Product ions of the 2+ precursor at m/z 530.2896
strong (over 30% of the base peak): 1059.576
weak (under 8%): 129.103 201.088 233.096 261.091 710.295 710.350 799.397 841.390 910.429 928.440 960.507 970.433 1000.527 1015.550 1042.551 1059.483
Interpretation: RMARTPQTV
Estimated confidence: 60%
Lower-ranked matches: none close
Precursor neutral mass: 1058.565 Da
Interpreted peaks: {"1059.576": "precursor"}
Further peaks fit a co-eluting peptide: MESDKHLEA [z=2] - b2 261.091, y7 799.397, b7 841.390, y8 928.440, b8 970.433

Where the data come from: Source organism: Homo sapiens. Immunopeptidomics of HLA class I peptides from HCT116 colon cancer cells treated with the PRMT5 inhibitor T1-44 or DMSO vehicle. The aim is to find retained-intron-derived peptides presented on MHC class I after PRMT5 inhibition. Conditions of this sample: strain: HCT116; material: colon cancer cells. No protease was used to prepare these peptides. Note that the instrument was Orbitrap Fusion Lumos.